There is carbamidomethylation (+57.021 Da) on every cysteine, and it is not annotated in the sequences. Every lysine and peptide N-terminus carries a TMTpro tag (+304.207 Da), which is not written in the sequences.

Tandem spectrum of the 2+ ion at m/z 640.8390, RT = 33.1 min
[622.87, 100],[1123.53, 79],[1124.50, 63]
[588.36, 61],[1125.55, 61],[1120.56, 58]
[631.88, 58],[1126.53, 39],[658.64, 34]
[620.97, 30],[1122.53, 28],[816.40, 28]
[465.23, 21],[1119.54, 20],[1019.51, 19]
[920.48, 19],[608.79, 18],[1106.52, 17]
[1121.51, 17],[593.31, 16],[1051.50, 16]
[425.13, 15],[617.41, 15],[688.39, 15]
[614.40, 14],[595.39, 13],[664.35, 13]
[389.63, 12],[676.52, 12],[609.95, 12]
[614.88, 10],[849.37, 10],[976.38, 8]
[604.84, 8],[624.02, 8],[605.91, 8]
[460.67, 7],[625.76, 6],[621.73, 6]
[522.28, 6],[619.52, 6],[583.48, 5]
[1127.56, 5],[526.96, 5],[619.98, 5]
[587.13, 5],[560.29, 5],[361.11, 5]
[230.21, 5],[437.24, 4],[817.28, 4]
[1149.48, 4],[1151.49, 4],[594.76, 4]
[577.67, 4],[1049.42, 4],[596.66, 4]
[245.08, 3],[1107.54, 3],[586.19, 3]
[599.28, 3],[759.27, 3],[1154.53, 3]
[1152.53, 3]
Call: CGAAGGAAVSR
Match confidence: 99%
Modifications: only the fixed ones
Calculated monoisotopic mass: 1279.6628 Da
Error: +0.5 ppm
Explained intensity: 24%
Precursor neutral mass: 1279.663 Da
Order not fixed by the main ion series: G6-A7
Ions assigned:
361.11 y3
560.29 y6
617.41 y7
688.39 y8
759.27 y9
816.40 y10
465.23 b1
522.28 b2
593.31 b3
664.35 b4
849.37 b7
920.48 b8
1019.51 b9
1106.52 b10
245.08 y2-NH3
599.28 y7-H2O
437.24 a1
631.88 p-H2O++
817.28 y10 13C
1107.54 b10 13C

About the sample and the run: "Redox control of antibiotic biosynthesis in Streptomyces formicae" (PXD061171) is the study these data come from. The material is from Streptomyces formicae. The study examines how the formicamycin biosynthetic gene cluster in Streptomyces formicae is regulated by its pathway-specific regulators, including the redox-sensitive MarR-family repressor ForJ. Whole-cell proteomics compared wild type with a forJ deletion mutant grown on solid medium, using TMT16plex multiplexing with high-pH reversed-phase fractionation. Protease for the digest: trypsin. Spectra were acquired by CID fragmentation; the instrument was Orbitrap Eclipse. The fragment scans are low resolution (about ±0.5 m/z).